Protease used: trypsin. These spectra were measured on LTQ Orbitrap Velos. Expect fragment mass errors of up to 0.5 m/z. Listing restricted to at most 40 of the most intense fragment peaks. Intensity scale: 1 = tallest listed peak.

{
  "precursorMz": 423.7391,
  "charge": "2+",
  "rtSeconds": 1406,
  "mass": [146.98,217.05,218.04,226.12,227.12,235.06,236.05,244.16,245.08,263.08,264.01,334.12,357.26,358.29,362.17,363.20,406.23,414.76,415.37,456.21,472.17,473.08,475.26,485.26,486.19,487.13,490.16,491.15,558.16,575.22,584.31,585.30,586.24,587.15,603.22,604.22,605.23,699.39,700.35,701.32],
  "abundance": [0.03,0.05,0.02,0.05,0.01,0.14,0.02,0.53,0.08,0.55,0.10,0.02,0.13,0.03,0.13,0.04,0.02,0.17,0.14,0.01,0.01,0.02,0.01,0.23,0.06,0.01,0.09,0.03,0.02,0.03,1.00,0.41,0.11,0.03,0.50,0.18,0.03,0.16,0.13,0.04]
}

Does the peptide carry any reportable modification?
Nope.

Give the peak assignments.
- y1, 146.98
- y2, 244.16
- y3, 357.26
- y4, 485.26
- y5, 584.31
- y6, 699.39
- b2, 263.08
- b3, 362.17
- b4, 490.16
- b5, 603.22
- b6, 700.35
- y2-H2O, 226.12
- b4-H2O, 472.17
- a2, 235.06
- a3, 334.12
- a5, 575.22
- parent-H2O(2+), 414.76
- y3 iso1, 358.29
- b3 iso1, 363.20
- y4 iso1, 486.19
- b4 iso1, 491.15
- y5 iso1, 585.30
- b5 iso1, 604.22
- b6 iso1, 701.32

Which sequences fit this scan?
FDVQIPK [99%]

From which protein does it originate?
Inter-alpha-trypsin inhibitor heavy chain H2 (ITIH2, P19823), residues 106 to 112.

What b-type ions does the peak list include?
b2, b3, b4, b5 and b6.